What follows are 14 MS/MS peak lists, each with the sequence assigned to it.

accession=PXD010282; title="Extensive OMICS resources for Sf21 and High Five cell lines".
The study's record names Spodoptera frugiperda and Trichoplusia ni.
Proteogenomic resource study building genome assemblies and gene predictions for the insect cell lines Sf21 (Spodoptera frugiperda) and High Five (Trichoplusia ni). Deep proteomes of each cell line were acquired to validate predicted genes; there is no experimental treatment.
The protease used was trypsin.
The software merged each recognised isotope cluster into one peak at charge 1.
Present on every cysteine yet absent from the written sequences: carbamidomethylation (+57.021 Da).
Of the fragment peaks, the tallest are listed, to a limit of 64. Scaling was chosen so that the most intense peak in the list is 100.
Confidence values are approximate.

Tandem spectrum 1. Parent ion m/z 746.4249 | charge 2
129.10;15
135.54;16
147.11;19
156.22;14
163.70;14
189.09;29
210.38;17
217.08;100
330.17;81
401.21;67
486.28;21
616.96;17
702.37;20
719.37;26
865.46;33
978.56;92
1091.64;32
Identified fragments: 129.10 = y1-H2O, 147.11 = y1, 189.09 = a2, 217.08 = b2, 330.17 = b3, 401.21 = b4, 865.46 = y7, 978.56 = y8, 1091.64 = y9
Peptide call: SELALIQTNYVIK
Reliability: 99%
Mods: none; Chemical formula: C68H114N16O21; Source protein: hydroxymethylbilane synthase (LOC113505143, A0A7E5WRT1)

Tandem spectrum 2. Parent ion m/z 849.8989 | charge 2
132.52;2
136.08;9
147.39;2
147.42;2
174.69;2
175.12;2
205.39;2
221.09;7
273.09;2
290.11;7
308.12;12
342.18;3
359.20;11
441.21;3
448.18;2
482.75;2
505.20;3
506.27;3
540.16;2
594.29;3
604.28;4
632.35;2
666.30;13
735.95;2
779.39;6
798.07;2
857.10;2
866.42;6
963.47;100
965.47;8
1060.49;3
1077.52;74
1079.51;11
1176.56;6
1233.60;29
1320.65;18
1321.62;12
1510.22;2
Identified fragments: 136.08 = immonium Y, 175.12 = y1, 221.09 = b2, 290.11 = b3-H2O, 308.12 = b3, 342.18 = y3-NH3, 359.20 = y3, 448.18 = b5-H2O, 505.20 = b6-H2O, 506.27 = y4, 604.28 = b7-H2O, 666.30 = y5, 779.39 = y6, 866.42 = y7, 963.47 = y8, 1060.49 = y9-NH3, 1077.52 = y9, 1176.56 = y10, 1233.60 = y11, 1320.65 = y12
Peptide call: YGSASGVNPSICFPSR
Reliability: 99%
Mods: only the fixed ones; Chemical formula: C73H111N21O24S; Source protein: Large ribosomal subunit protein mL64 (LOC113508558, A0A7E5X2P7)

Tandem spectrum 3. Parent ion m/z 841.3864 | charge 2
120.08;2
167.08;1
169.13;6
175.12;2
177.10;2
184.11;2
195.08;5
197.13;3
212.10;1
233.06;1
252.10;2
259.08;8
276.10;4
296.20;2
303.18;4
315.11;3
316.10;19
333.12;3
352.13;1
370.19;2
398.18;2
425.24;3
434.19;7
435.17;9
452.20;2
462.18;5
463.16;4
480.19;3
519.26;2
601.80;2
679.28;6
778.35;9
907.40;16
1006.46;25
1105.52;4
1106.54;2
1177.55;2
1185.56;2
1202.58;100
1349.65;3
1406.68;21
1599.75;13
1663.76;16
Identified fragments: 120.08 = immonium F, 169.13 = internal PV-CO, 175.12 = y1, 197.13 = internal PV, 212.10 = b2-CH4SO, 259.08 = b2-NH3, 276.10 = b2, 296.20 = internal PVV, 303.18 = y2, 315.11 = b3-H2O, 316.10 = b3-NH3, 333.12 = b3, 352.13 = internal M[+15.9949]GF, 425.24 = internal PVVE, 452.20 = a4, 462.18 = b4-H2O, 463.16 = b4-NH3, 480.19 = b4, 519.26 = y4, 601.80 = y10 2+, 679.28 = y5, 778.35 = y6, 907.40 = y7, 1006.46 = y8, 1105.52 = y9, 1185.56 = y10-NH3, 1202.58 = y10, 1349.65 = y11, 1406.68 = y12
Peptide call: QM[+15.9949]GFPVVEVCSEQR
Reliability: 99%
Mods: oxidation on M2; Chemical formula: C70H112N20O24S2; Source protein: Aminopeptidase (LOC113501529, A0A7E5WDK4)

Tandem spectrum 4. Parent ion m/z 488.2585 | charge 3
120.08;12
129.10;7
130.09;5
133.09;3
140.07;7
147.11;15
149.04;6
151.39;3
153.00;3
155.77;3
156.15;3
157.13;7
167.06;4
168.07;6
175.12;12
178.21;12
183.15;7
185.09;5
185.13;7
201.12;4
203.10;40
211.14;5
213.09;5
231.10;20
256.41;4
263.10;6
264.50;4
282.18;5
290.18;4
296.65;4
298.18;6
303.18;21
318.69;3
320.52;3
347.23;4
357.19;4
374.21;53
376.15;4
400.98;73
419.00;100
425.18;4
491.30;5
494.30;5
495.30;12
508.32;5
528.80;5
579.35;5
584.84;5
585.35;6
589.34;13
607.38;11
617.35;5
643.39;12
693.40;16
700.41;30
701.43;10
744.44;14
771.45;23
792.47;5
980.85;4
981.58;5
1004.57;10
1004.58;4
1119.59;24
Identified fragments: 120.08 = immonium F, 129.10 = y1-H2O, 130.09 = y1-NH3, 147.11 = y1, 203.10 = a2, 213.09 = b2-H2O, 231.10 = b2, 347.23 = y3, 376.15 = internal LDM[+15.9949], 494.30 = y4, 607.38 = y5, 744.44 = y6, 1004.57 = y8, 1119.59 = y9
Peptide call: TELDM[+15.9949]IHLFSLK
Reliability: 99%
Mods: oxidation on M5; Chemical formula: C66H107N15O20S; Source protein: Mitochondrial import receptor subunit TOM70 (LOC113497203, A0A7E5VVS0)

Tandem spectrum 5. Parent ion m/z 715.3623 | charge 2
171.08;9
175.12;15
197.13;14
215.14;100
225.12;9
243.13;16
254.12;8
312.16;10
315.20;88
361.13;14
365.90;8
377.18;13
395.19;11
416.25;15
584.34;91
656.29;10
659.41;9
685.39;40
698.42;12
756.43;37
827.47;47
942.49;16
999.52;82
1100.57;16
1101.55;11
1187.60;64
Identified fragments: 215.14 = a2, 225.12 = b2-H2O, 243.13 = b2, 312.16 = b3-H2O, 315.20 = y3, 361.13 = internal STGD, 416.25 = y4, 584.34 = y6, 656.29 = b7-H2O, 685.39 = y7, 756.43 = y8, 827.47 = y9, 942.49 = y10, 999.52 = y11, 1100.57 = y12, 1187.60 = y13
Peptide call: ELSTGDAATPATPAK
Reliability: 99%
Mods: none; Chemical formula: C60H100N16O24; Source protein: Small subunit processome component 20 homolog (LOC113494703, A0A7E5VKX4)

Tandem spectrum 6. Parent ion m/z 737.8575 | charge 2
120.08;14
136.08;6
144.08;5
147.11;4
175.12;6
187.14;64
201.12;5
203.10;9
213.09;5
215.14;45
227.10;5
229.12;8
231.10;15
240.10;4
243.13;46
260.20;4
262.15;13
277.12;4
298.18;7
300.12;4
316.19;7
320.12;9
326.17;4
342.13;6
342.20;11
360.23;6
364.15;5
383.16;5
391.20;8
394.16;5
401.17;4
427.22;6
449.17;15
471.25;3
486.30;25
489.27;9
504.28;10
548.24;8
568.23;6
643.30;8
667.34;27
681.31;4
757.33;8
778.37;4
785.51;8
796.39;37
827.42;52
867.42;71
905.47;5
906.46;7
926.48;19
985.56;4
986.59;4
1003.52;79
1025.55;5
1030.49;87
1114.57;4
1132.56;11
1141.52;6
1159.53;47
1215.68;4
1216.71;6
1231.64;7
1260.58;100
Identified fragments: 136.08 = immonium Y, 175.12 = y1, 187.14 = a2, 203.10 = internal TE-CO, 213.09 = internal TE-H2O, 215.14 = b2, 231.10 = internal TE, 243.13 = internal IE, 262.15 = y2, 298.18 = b3-H2O, 316.19 = b3, 364.15 = internal EYA, 391.20 = y3, 394.16 = internal TEY, 427.22 = b4-H2O, 504.28 = y4, 667.34 = y5, 778.37 = y6-H2O, 796.39 = y6, 867.42 = y7, 1030.49 = y8, 1141.52 = y9-H2O, 1159.53 = y9, 1260.58 = y10
Peptide call: TLTEYAEYIESR
Reliability: 99%
Mods: none; Chemical formula: C65H99N15O24; Source protein: Nuclear receptor coactivator 5 (LOC113501070, A0A7E5WCI1)

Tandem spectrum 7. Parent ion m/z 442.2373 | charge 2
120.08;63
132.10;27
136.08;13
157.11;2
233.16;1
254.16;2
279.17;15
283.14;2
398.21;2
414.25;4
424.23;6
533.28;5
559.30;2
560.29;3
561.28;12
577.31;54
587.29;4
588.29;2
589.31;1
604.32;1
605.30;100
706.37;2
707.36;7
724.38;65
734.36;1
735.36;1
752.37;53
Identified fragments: 120.08 = immonium F, 132.10 = y1, 136.08 = immonium Y, 254.16 = b2, 279.17 = y2, 424.23 = b4-H2O, 577.31 = a5, 587.29 = b5-H2O, 605.30 = b5, 724.38 = a6, 734.36 = b6-H2O, 752.37 = b6
Peptide call: RPSTYFL
Reliability: 85%
Mods: none; Chemical formula: C42H62N10O11

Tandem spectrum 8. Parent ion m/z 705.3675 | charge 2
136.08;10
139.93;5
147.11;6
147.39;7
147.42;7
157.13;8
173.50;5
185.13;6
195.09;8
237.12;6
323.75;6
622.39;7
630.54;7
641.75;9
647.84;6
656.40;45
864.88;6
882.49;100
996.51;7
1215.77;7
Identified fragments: 147.11 = y1, 157.13 = a2, 185.13 = b2, 656.40 = y6, 882.49 = y8
Peptide call: IADNNPEPADLIK
Reliability: 90%
Mods: none; Chemical formula: C61H100N16O22; Source protein: Ankyrin repeat, SAM and basic leucine zipper domain-containing protein 1 (LOC113508366, A0A7E5X3Z6)

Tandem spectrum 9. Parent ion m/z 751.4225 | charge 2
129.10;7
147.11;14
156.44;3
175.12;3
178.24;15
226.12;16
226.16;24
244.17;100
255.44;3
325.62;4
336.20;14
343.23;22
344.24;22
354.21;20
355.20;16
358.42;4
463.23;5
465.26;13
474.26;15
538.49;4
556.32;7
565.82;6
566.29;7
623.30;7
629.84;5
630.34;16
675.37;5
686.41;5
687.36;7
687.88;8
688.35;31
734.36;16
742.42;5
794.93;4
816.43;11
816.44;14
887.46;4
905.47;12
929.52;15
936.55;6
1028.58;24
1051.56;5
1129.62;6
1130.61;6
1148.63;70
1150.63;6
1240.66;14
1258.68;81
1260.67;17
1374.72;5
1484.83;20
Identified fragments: 129.10 = y1-H2O, 147.11 = y1, 226.12 = internal PQ, 226.16 = b2, 244.17 = y2, 336.20 = b3-H2O, 354.21 = b3, 355.20 = y3-H2O, 465.26 = b8 2+, 474.26 = y4, 556.32 = b10-H2O 2+, 565.82 = y10-H2O 2+, 566.29 = b5, 629.84 = b11 2+, 630.34 = y11-NH3 2+, 686.41 = y6, 687.36 = y12 2+, 742.42 = parent-H2O 2+, 816.44 = b7, 929.52 = b8, 936.55 = y8, 1028.58 = b9, 1129.62 = b10, 1130.61 = y10-H2O, 1148.63 = y10, 1240.66 = b11-H2O, 1258.68 = b11
Peptide call: KPQPDHILVTEPK
Reliability: 99%
Mods: none; Chemical formula: C68H112N18O20

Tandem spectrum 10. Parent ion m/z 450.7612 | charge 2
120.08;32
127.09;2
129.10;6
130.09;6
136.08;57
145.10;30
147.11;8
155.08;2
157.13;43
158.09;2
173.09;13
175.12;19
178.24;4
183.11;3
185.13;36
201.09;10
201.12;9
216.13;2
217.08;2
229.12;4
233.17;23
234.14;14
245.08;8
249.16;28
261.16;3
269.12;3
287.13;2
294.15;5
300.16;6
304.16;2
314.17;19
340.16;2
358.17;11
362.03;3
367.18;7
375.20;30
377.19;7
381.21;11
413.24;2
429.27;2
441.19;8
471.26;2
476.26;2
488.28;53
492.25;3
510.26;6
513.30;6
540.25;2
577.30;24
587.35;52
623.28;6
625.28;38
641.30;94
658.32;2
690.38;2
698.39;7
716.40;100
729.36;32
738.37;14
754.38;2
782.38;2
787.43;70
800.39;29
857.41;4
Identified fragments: 157.13 = a2, 158.09 = y1-NH3, 173.09 = internal AE-CO, 175.12 = y1, 185.13 = b2, 201.09 = internal AE, 201.12 = internal EV-CO, 229.12 = internal EV, 287.13 = y2-NH3, 300.16 = internal AEV, 304.16 = y2, 314.17 = b3, 375.20 = y3, 413.24 = b4, 471.26 = y4-NH3, 488.28 = y4, 587.35 = y5, 698.39 = y6-H2O, 716.40 = y6, 787.43 = y7
Peptide call: LAEVIAER
Reliability: 99%
Mods: none; Chemical formula: C39H69N11O13

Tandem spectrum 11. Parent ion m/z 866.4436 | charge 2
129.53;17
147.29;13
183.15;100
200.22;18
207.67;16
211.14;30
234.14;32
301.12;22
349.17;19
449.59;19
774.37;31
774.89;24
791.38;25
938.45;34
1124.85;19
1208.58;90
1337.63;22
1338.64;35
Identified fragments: 183.15 = internal PI-CO, 211.14 = internal PI, 234.14 = y2, 301.12 = internal EGN, 349.17 = y3, 791.38 = y7, 938.45 = y8, 1208.58 = y11, 1337.63 = y12
Peptide call: LAPIEGNVFIDDVDSK
Reliability: 90%
Mods: none; Chemical formula: C77H122N18O27; Source protein: Probable multidrug resistance-associated protein lethal(2)03659 (LOC113493522, A0A7E5VGA4)

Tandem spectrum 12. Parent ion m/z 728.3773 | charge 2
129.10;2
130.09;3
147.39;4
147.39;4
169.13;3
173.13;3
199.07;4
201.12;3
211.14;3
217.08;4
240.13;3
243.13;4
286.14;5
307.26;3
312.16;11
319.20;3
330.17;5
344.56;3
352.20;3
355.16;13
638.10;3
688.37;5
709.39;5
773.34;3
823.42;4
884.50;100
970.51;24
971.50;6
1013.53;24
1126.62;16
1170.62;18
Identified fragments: 129.10 = y1-H2O, 130.09 = y1-NH3, 286.14 = b3, 319.20 = y3, 355.16 = b4-H2O, 709.39 = y6, 823.42 = y7, 970.51 = y8, 1170.62 = y10
Peptide call: DGISIFNYQVATK
Reliability: 90%
Mods: none; Chemical formula: C66H102N16O21

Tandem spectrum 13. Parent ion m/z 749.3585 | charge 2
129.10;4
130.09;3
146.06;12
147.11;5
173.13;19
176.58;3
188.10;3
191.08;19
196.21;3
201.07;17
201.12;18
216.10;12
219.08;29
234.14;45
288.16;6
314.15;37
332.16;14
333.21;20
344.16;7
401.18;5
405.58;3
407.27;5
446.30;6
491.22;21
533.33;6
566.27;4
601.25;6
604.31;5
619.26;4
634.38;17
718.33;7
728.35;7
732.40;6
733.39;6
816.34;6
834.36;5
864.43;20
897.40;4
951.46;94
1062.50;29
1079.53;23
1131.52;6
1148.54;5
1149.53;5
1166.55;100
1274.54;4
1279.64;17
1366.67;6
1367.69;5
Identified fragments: 129.10 = y1-H2O, 130.09 = y1-NH3, 147.11 = y1, 173.13 = internal SL-CO, 188.10 = internal SQ-CO, 191.08 = a2, 201.07 = b2-H2O, 201.12 = internal SL, 216.10 = internal SQ, 219.08 = b2, 234.14 = y2, 288.16 = internal SLS, 314.15 = b3-H2O, 332.16 = b3, 333.21 = y3, 401.18 = b4-H2O, 446.30 = y4, 533.33 = y5, 634.38 = y6, 864.43 = y8, 951.46 = y9, 1062.50 = y10-NH3, 1079.53 = y10, 1148.54 = y11-H2O, 1149.53 = y11-NH3, 1166.55 = y11, 1279.64 = y12, 1366.67 = y13
Peptide call: MSLSQSDDTSLVSK
Reliability: 99%
Mods: none; Chemical formula: C60H104N16O26S; Source protein: Uncharacterized protein LOC113499321 (LOC113499321, A0A7E5W5P8)

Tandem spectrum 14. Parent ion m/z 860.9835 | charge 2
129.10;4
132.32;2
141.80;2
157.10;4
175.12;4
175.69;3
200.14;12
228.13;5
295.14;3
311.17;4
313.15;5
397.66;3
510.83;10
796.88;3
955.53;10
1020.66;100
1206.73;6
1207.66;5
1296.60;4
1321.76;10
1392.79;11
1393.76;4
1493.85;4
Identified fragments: 175.12 = y1, 200.14 = a2, 228.13 = b2, 311.17 = b3-H2O, 510.83 = y9 2+, 1020.66 = y9, 1206.73 = y11, 1321.76 = y12, 1392.79 = y13, 1493.85 = y14
Peptide call: NLTADGEPPVINLVLR
Reliability: 90%
Mods: none; Chemical formula: C76H129N21O24; Source protein: non-specific serine/threonine protein kinase (LOC113493921, A0A7E5VHF7)